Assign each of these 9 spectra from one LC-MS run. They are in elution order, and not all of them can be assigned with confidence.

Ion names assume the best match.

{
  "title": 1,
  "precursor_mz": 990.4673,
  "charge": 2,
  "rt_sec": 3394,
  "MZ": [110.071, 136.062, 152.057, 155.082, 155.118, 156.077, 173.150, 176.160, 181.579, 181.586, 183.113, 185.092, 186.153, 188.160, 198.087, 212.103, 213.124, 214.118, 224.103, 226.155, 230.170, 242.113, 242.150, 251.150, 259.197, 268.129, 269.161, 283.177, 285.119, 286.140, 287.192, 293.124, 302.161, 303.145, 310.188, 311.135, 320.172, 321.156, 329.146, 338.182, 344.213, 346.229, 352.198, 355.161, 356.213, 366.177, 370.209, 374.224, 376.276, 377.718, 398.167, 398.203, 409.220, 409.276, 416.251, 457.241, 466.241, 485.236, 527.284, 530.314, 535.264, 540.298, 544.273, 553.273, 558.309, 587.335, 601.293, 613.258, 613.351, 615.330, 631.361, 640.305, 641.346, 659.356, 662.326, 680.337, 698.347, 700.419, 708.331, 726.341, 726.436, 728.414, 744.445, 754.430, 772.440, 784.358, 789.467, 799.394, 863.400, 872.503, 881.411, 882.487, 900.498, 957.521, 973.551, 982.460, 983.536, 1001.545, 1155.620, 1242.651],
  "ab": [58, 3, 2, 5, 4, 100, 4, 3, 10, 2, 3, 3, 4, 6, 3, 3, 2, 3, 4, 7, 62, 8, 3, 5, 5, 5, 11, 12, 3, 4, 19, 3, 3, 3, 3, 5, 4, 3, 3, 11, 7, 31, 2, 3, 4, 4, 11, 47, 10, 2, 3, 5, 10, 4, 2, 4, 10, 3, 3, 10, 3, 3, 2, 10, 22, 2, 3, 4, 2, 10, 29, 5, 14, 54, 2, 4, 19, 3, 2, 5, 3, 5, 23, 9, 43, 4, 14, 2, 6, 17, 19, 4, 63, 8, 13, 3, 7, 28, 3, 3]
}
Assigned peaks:
y1: 156.077
b7: 900.498
cleaved tag: 230.170
imm. H: 110.071
b5: 659.356
b2: 374.224
b6: 772.440
a2: 346.229
a5: 631.361
b8: 1001.545
a6: 744.445
b4: 558.309
b1: 287.192
y10-H3PO4: 881.411
a7: 872.503
b5-H2O: 641.346
a8: 973.551
y3-H3PO4: 338.182
y2: 269.161
a4: 530.314
y4-H3PO4: 409.220
y5-H3PO4: 466.241
y6-H3PO4: 553.273
b6-H2O: 754.430
int PGS: 242.113
b8-H2O: 983.536
int PST-H2O: 268.129
int PG: 155.082
a1: 259.197
y2-H2O: 251.150
y7-H3PO4: 640.305
y9-H3PO4: 784.358
int PGS-H2O: 224.103
b7-H2O: 882.487
b2-H2O: 356.213
int PST: 286.140
int LQ: 242.150
int PSTLQ: 527.284
int PGSS: 329.146
b4-H2O: 540.298
b11: 1242.651
int SP: 185.092
y11-H3PO4: 982.460
b10: 1155.620
Peptide candidates: {"[TMT6plex]-GSPSTLQTPGSSSGAS[Phospho]LH": 0.90, "[TMT6plex]-GSPSTLQTPGSSS[Phospho]GASLH": 0.05}
Positional isomers that this scan does not fully resolve.
Molecular formula: C76[13C]4H132N22[15N]O33P | Mass error: +0.0 ppm | Protein match: Parasitophorous vacuole membrane protein S16 (Pfs16, Q6ZMA7) | Taxon: Plasmodium falciparum

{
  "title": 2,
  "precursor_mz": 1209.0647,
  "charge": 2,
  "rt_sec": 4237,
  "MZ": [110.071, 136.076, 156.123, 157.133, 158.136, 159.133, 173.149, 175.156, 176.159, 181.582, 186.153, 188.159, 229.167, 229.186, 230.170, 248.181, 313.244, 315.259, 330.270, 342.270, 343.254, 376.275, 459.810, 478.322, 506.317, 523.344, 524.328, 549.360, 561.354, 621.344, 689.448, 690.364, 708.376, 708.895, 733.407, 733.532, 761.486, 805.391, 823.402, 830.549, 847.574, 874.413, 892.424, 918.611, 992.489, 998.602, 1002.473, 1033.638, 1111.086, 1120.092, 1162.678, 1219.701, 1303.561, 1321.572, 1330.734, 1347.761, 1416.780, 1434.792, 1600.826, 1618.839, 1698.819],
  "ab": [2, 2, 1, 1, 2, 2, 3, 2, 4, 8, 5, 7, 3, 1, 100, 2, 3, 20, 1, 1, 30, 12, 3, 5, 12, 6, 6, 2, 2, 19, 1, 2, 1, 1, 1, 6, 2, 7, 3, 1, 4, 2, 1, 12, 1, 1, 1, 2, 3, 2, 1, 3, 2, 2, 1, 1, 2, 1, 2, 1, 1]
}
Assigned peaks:
cleaved tag: 230.170
b1: 343.254
a1: 315.259
y1: 376.275
b2: 506.317
y4: 918.611
y2: 733.532
a2: 478.322
y3: 847.574
y7: 1219.701
y5: 1033.638
y9-H3PO4: 1416.780
imm. Y: 136.076
y11-H3PO4: 1698.819
y8-NH3: 1330.734
y8: 1347.761
y9-H3PO4++: 708.895
y6: 1162.678
y3-NH3: 830.549
Peptide candidates: {"[TMT6plex]-LYNS[Phospho]DS[Phospho]QGEDANK[TMT6plex]K[TMT6plex] with an M+1 precursor": 0.45, "[TMT6plex]-LY[Phospho]N[Deamidated]S[Phospho]DSQGEDANK[TMT6plex]K[TMT6plex]": 0.45}
Protein match: Pre-mRNA-splicing helicase BRR2, putative (PF3D7_0422500, Q8IFP1) | Taxon: Plasmodium falciparum

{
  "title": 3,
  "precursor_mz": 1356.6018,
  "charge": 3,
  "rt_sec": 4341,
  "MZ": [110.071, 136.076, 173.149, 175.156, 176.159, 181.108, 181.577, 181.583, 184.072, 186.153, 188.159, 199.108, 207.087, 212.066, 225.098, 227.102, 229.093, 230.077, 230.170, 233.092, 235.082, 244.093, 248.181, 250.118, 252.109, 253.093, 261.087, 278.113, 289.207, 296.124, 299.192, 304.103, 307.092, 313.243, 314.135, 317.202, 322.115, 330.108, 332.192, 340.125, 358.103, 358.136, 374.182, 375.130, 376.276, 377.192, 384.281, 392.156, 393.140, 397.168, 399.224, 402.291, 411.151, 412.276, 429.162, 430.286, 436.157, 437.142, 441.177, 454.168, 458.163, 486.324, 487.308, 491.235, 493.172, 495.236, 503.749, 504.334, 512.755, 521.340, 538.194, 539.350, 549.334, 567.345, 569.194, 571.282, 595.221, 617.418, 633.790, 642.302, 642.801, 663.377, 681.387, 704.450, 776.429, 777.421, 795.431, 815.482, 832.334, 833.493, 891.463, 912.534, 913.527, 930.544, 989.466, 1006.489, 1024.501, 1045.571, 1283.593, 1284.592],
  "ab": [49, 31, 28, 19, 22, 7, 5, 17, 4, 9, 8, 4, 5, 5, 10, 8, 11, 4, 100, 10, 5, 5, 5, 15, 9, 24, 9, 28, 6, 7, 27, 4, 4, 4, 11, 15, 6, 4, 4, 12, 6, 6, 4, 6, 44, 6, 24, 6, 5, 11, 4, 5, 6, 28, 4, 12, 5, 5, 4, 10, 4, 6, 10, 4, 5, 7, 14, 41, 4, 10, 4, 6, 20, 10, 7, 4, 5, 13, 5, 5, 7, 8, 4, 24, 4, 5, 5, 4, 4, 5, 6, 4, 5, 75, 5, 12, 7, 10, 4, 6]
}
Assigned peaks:
cleaved tag: 230.170
y6: 930.544
imm. H: 110.071
y1: 376.276
y2: 504.334
imm. Y: 136.076
b2-H3PO4: 412.276
y4: 704.450
b3-H3PO4: 549.334
b7-H3PO4++: 503.749
y3: 617.418
b7-H3PO4: 1006.489
int SHD: 340.125
int PES: 314.135
b1: 397.168
int DNSH: 454.168
y2-NH3: 487.308
y7: 1045.571
b4-H3PO4: 663.377
b9-H3PO4++ iso1: 642.801
int PES-H2O: 296.124
b6-H3PO4: 891.463
int NYN: 392.156
y2-H2O: 486.324
b9-H3PO4 iso1: 1284.592
int SHD-H2O: 322.115
int NNE: 358.136
b9-H3PO4++: 642.302
b5-H3PO4: 777.421
y5: 833.493
int NDY: 393.140
y6-NH3: 913.527
int DPES: 429.162
y5-H2O: 815.482
b9-H3PO4: 1283.593
int NNND: 458.163
int YNY: 441.177
y6-H2O: 912.534
b4-H3PO4++: 332.192
Peptide candidates: {"[TMT6plex]-S[Phospho]IHNNNDYNYNYNYNNELDNSHDPESIQK[TMT6plex] with an M+1 precursor": 0.80, "[TMT6plex]-SIHNNNDYNYNYNYNNELDNS[Phospho]HDPESIQK[TMT6plex] with an M+1 precursor": 0.05}
Positional isomers that this scan does not fully resolve.
Protein match: ES2 protein, putative (PF3D7_1110900, Q8IIQ3) | Taxon: Plasmodium falciparum

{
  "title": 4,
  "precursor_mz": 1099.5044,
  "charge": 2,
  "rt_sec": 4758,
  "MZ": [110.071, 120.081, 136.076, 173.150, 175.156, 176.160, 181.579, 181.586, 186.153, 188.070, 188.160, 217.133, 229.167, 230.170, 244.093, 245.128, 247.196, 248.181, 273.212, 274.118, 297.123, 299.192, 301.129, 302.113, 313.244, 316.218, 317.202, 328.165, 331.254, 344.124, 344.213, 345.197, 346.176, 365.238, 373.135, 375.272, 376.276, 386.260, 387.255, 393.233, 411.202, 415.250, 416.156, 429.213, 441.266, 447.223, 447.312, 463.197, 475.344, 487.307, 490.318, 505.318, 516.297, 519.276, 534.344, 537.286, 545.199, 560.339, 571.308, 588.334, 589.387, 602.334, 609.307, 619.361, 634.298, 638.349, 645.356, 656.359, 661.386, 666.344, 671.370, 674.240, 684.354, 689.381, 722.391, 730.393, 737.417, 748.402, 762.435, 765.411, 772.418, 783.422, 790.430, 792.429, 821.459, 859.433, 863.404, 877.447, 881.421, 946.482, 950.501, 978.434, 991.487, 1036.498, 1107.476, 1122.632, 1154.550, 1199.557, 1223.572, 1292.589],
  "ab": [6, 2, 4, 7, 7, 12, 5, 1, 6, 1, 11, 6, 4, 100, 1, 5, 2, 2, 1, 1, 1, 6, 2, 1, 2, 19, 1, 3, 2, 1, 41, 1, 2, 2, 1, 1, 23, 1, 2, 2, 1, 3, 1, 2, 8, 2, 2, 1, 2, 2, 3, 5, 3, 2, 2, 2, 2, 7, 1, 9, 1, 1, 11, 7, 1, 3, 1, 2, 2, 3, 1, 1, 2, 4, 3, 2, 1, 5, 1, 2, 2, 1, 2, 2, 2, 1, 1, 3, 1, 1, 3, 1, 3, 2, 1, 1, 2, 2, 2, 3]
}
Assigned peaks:
cleaved tag: 230.170
b1: 344.213
y1: 376.276
a1: 316.218
b3: 588.334
b2: 441.266
a3: 560.339
y3: 619.361
y2: 505.318
y4: 748.402
b4: 689.381
imm. Y: 136.076
int PFT-H2O: 328.165
y6: 991.487
b5: 790.430
int PFT: 346.176
imm. F: 120.081
y7: 1154.550
y2-H2O: 487.307
b5-H2O: 772.418
a4: 661.386
y4-H2O: 730.393
int PFTT: 447.223
b4-H2O: 671.370
y3-NH3: 602.334
b7-H3PO4: 946.482
b3-NH3: 571.308
y5-H2O: 859.433
a5: 762.435
int NEE: 373.135
Peptide candidates: {"[TMT6plex]-NPFTTSS[Phospho]YNEENEK[TMT6plex]": 0.70, "[TMT6plex]-NPFTTS[Phospho]SYNEENEK[TMT6plex]": 0.25}
Positional isomers that this scan does not fully resolve.
Protein match: Uncharacterized protein (PF3D7_0822900, Q8IB63) | Taxon: Plasmodium falciparum

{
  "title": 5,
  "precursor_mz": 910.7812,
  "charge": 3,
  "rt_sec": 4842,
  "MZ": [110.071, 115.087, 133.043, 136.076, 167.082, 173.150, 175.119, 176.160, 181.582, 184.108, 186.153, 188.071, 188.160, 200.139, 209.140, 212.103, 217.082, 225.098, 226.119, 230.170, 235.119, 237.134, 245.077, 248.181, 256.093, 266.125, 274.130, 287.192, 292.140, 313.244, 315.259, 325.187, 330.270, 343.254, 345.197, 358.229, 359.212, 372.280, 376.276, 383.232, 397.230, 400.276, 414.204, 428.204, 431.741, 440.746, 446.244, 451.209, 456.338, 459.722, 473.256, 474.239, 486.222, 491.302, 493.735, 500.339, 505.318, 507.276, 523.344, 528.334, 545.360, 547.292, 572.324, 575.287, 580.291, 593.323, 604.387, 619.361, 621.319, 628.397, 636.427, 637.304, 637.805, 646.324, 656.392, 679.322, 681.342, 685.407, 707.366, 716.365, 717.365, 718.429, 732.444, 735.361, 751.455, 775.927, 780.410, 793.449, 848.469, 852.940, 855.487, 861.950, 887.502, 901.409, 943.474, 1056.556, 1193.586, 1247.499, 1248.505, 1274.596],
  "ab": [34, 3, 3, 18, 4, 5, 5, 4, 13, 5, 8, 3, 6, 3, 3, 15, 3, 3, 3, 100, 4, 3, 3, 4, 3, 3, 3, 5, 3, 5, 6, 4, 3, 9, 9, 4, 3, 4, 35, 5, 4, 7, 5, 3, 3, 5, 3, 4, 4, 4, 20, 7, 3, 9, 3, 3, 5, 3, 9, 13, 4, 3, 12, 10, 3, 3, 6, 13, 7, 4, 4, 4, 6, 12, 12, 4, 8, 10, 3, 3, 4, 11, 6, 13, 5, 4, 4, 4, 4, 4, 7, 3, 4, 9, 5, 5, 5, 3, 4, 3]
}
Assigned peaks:
cleaved tag: 230.170
y1: 376.276
imm. H: 110.071
imm. Y: 136.076
b3: 528.334
b4: 656.392
y2: 491.302
b2: 400.276
y3: 604.387
y4: 732.444
b9++ iso1: 637.805
b6++: 440.746
b1: 287.192
a2: 372.280
b9++: 637.304
a4: 628.397
b5: 793.449
b5++: 397.230
b6-H2O++: 431.741
a3: 500.339
Peptide candidates: {"[TMT6plex]-GIQQHSYDDTVS[Phospho]ENIQLDK[TMT6plex] with an M+2 precursor": 0.55, "[TMT6plex]-GIQQHSYDDT[Phospho]VSENIQLDK[TMT6plex] with an M+2 precursor": 0.25, "[TMT6plex]-GIQQHSY[Phospho]DDTVSENIQLDK[TMT6plex] with an M+2 precursor": 0.15}
Positional isomers that this scan does not fully resolve.
Protein match: GTPase-activating protein, putative (PF3D7_1473100, Q8IKA7) | Taxon: Plasmodium falciparum

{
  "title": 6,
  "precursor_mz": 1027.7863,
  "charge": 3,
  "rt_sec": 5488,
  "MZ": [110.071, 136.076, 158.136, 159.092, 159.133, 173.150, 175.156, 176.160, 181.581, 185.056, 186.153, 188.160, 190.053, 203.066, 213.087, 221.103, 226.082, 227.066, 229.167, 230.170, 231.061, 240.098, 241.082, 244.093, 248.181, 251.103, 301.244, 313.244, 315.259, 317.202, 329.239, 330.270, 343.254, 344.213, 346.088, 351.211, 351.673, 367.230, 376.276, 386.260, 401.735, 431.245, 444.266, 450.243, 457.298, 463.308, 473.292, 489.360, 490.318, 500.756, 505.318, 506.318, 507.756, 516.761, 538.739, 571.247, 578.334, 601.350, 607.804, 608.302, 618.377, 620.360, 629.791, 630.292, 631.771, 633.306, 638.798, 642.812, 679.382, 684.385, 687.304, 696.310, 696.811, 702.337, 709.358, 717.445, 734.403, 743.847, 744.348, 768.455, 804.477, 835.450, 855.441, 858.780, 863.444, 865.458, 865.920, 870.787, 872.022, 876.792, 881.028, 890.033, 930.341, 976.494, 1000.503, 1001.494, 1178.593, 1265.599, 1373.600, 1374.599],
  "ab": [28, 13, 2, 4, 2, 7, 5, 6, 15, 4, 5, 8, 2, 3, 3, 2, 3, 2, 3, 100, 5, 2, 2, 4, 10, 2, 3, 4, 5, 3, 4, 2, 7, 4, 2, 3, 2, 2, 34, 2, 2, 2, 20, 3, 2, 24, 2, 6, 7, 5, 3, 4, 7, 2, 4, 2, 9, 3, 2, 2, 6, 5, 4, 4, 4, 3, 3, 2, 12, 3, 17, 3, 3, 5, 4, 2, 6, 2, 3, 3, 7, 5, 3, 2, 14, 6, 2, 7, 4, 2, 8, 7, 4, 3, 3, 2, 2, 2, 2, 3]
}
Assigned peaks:
cleaved tag: 230.170
y1: 376.276
y2: 463.308
b2: 444.266
b10-H3PO4++: 687.304
y4: 679.382
y3: 578.334
b7-H3PO4++: 507.756
y5: 865.458
b9-H3PO4++ iso1: 630.292
imm. W: 159.092
b1: 329.239
b9-H3PO4++: 629.791
a1: 301.244
b4++: 351.211
b6-H3PO4++: 450.243
b11-H3PO4++ iso1: 744.348
b10-H3PO4 iso1: 1374.599
y6-NH3: 976.494
b4-NH3: 684.385
b11-H3PO4++: 743.847
b10-H3PO4: 1373.600
Peptide candidates: {"[TMT6plex]-VDTRES[Phospho]DEDDLMENEQWTDSK[TMT6plex] with an M+1 precursor": 0.95}
Molecular formula: C118[13C]8H197N30[15N]2O53PS | Protein match: RNA-binding protein, putative (PF3D7_1004400, Q8IJZ3) | Taxon: Plasmodium falciparum

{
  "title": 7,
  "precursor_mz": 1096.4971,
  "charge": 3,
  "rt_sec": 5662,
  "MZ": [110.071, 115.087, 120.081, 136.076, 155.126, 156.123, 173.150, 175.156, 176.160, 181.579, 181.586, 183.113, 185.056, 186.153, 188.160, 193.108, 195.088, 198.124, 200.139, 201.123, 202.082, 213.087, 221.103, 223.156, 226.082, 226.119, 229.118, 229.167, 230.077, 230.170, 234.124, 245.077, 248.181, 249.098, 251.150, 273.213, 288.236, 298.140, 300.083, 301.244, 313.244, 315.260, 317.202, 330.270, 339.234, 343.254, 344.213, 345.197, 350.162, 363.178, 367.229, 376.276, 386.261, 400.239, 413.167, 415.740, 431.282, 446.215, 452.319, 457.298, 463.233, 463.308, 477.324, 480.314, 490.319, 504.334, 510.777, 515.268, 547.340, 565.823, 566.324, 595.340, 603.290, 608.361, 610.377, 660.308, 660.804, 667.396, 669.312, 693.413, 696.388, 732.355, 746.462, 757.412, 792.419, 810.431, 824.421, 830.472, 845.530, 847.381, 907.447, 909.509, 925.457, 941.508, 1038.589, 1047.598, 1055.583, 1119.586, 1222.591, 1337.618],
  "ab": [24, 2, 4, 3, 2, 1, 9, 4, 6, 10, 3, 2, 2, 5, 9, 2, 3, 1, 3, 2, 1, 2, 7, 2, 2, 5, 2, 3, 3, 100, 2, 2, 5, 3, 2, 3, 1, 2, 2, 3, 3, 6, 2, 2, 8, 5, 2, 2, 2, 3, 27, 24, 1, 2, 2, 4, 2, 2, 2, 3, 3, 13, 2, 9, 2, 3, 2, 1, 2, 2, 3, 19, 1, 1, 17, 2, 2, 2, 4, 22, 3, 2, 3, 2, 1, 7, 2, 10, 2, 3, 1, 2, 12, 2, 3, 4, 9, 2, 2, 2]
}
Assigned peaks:
cleaved tag: 230.170
b1: 367.229
y1: 376.276
imm. H: 110.071
y4-CH4SO: 693.413
b3: 595.340
y3: 610.377
y2: 463.308
b6: 925.457
y5-CH4SO: 830.472
b2: 480.314
y7-CH4SO: 1055.583
a1: 339.234
b5: 810.431
imm. F: 120.081
b10-H3PO4++: 669.312
b6++: 463.233
int PQH: 363.178
b4: 696.388
a2: 452.319
b9-H3PO4: 1222.591
y2-H2O++: 223.156
y4: 757.412
b10-H3PO4: 1337.618
y7: 1119.586
b5-H2O: 792.419
b6-H2O: 907.447
Peptide candidates: {"[TMT6plex]-HIDTNDLS[Phospho]DDENLDNFPQHM[Oxidation]FSK[TMT6plex] with an M+1 precursor": 0.98}
Molecular formula: C132[13C]8H211N34[15N]2O51PS | Protein match: DNA replication ATP-dependent helicase/nuclease DNA2, putative (PF3D7_1106700, Q8IIT6) | Taxon: Plasmodium falciparum

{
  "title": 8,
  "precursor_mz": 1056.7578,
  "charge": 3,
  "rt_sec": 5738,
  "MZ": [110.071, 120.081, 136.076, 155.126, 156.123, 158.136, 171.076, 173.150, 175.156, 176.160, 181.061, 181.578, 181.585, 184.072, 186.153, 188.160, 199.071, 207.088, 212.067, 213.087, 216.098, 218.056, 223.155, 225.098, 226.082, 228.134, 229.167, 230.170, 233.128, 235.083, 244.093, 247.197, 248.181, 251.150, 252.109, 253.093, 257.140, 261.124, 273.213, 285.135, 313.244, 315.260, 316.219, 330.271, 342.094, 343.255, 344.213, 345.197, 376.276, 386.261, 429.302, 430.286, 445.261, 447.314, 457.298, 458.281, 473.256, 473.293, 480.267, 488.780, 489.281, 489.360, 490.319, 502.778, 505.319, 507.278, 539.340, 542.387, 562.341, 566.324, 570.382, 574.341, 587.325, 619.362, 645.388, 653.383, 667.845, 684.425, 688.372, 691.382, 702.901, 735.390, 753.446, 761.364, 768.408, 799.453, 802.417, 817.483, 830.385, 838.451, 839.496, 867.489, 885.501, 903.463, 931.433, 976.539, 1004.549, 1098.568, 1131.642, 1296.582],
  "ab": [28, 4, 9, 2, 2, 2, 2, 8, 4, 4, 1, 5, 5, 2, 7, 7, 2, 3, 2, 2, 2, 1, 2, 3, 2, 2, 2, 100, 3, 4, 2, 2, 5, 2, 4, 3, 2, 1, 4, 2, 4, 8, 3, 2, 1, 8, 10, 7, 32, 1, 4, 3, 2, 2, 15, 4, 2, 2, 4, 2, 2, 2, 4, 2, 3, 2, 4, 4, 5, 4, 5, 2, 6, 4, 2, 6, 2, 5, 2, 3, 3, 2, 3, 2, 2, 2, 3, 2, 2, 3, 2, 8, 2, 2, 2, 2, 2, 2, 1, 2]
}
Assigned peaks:
cleaved tag: 230.170
y1: 376.276
imm. H: 110.071
b2: 457.298
imm. Y: 136.076
b6-H3PO4: 867.489
a1: 315.260
b1: 343.255
y3: 653.383
b4: 684.425
b3: 570.382
imm. F: 120.081
y2: 539.340
a3: 542.387
a2: 429.302
b5-H3PO4: 753.446
b7-H3PO4: 1004.549
y4: 768.408
b7-H3PO4++: 502.778
Peptide candidates: {"[TMT6plex]-ININS[Phospho]NHFS[Phospho]NS[Phospho]SNNNNC[Carbamidomethyl]DNYK[TMT6plex]": 0.25, "[TMT6plex]-ININS[Phospho]NHFS[Phospho]NSS[Phospho]NNNNC[Carbamidomethyl]DNYK[TMT6plex]": 0.25, "[TMT6plex]-ININS[Phospho]NHFSNS[Phospho]S[Phospho]NNNNC[Carbamidomethyl]DNYK[TMT6plex]": 0.25, "[TMT6plex]-ININSNHFS[Phospho]NS[Phospho]S[Phospho]NNNNC[Carbamidomethyl]DNYK[TMT6plex]": 0.05}
Positional isomers that this scan does not fully resolve.
Protein match: SET domain protein, putative (PF3D7_0827800, Q8IBB0) | Taxon: Plasmodium falciparum

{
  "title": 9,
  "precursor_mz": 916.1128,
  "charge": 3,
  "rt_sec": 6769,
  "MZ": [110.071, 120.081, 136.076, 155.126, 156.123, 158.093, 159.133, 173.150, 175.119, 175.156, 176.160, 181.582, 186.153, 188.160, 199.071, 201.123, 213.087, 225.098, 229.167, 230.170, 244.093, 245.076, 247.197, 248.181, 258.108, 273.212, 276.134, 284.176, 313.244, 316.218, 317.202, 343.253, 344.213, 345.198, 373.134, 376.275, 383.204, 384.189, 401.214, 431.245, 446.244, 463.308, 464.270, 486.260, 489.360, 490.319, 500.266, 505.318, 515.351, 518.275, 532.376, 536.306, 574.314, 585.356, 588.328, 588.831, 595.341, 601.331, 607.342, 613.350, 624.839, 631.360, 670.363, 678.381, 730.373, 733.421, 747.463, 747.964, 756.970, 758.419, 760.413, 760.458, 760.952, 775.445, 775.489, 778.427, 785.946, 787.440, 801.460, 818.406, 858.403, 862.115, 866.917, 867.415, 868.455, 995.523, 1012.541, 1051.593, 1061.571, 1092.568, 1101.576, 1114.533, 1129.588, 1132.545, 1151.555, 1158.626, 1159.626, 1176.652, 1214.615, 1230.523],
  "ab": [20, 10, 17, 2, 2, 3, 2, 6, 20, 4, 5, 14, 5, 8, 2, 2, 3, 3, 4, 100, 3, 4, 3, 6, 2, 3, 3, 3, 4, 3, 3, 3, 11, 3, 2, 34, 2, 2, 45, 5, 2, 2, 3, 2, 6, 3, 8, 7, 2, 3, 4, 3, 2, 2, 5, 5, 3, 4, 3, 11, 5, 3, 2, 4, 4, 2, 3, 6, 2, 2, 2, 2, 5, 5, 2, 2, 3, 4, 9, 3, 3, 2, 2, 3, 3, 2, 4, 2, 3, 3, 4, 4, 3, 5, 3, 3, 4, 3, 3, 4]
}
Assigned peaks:
cleaved tag: 230.170
y3: 401.214
y1: 175.119
imm. Y: 136.076
b4-H3PO4: 613.350
b1: 344.213
imm. F: 120.081
b3-H3PO4: 500.266
b8-H3PO4: 1132.545
b2: 431.245
b8: 1230.523
a1: 316.218
b5: 858.403
y1-NH3: 158.093
b5-H3PO4: 760.413
y3-NH3: 384.189
int QED: 373.134
y3-H2O: 383.204
Peptide candidates: {"[TMT6plex]-NSS[Phospho]IFQEDLYPPIIM[Oxidation]RDPER with an M+1 precursor": 0.60, "[TMT6plex]-NSSIFQEDLY[Phospho]PPIIM[Oxidation]RDPER with an M+1 precursor": 0.10}
Positional isomers that this scan does not fully resolve.

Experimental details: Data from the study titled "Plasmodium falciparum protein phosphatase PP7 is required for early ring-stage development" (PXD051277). The sample analysed here came from Plasmodium falciparum 3D7. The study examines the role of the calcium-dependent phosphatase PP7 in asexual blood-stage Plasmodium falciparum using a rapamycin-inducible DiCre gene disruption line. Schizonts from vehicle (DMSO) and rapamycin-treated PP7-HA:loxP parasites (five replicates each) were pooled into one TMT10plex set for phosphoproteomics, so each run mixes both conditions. Experimental condition: strain: 3D7 DiCre PP7-HA:loxP; material: schizonts (saponin-lysed parasite pellet); medium: RPMI 1640 with Albumax II in human erythrocytes; extract: SMOAC phosphopeptide enrichment, basic reversed-phase fractionation; tmt channels: vehicle (DMSO) vs rapamycin-induced PP7 disruption, 5 each; fraction: fraction 4. Digested with trypsin. Fragmentation was carried out by HCD, with Orbitrap Eclipse as the instrument.